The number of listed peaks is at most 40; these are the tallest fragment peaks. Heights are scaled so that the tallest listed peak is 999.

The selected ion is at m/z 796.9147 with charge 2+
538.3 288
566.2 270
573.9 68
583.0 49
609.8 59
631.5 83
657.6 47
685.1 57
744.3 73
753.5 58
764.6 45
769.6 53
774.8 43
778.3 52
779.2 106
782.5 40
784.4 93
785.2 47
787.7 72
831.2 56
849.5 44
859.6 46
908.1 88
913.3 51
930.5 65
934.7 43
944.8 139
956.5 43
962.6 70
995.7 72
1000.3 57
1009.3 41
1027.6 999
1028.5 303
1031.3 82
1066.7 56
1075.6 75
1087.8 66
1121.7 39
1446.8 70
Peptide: [-17.0265]-QIFGHPWLLQGGEK
Match probability: 0.99
Mods: cyclisation to pyroglutamate on the N-terminus; Matched intensity: 60%; Backbone bonds with an ion: 8 of 13; From protein: Methionine--tRNA ligase (metG, A0A1M5ZXV0); Organism: Butyrivibrio fibrisolvens; Residues the ladder does not order: Q1-I2, F3-G4, Q10-E13
Matched peaks: 631.5 [y6], 744.3 [y7], 930.5 [y8], 1027.6 [y9], 583.0 [y10++], 685.1 [y12++], 566.2 [b5], 849.5 [b7], 962.6 [b8], 1075.6 [b9], 1446.8 [b13], 538.3 [a5], 1028.5 [y9 M+1]

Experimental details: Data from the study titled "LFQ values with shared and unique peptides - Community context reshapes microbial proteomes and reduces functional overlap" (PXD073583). Synthetic consortia of gut-derived bacteria were grown as single cultures, pairwise cultures and four-member communities in YCFA medium with wheat straw fiber or fructose as the carbon source. Proteomes of cell pellets and supernatants were profiled to test how community partners, versus carbon source, shape each species' protein abundance and functional overlap. Recorded for this sample: medium: YCFA medium. The protease here was trypsin. Fragmentation technique: CID. Fragment masses are of low resolution, good to about 0.5 m/z.